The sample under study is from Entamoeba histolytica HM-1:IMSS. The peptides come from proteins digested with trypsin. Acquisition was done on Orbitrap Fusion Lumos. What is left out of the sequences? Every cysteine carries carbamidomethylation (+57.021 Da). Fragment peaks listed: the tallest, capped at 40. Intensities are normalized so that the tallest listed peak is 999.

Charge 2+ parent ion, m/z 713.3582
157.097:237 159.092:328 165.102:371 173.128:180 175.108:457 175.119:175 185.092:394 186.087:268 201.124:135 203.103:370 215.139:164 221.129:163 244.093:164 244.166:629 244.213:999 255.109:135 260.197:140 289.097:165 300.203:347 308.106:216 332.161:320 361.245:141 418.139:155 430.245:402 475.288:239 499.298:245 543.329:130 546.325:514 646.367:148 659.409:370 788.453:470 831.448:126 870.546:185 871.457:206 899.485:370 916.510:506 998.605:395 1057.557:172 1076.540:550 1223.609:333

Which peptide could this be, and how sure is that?
TTFCQEIANTLK [99%]

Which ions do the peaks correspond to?
m/z 1076.540: y_9+
m/z 546.325: y_5+
m/z 916.510: y_8+
m/z 788.453: y_7+
m/z 175.108: a_2+
m/z 185.092: b_2-H2O+
m/z 203.103: b_2+
m/z 659.409: y_6+
m/z 899.485: y_8-NH3+
m/z 1223.609: y_10+
m/z 332.161: b_3-H2O+
m/z 475.288: y_4+
m/z 308.106: internal FC
m/z 289.097: internal CQ
m/z 215.139: internal TL
m/z 418.139: internal CQE
m/z 361.245: y_3+
m/z 260.197: y_2+
Likely co-fragmented peptide: GGANEGATLIIWPK (2+, m/z 713.89): b_3+ 186.087, y_2+ 244.166, y_3+ 430.245, y_4+ 543.329, y_7+ 870.546, y_9+ 998.605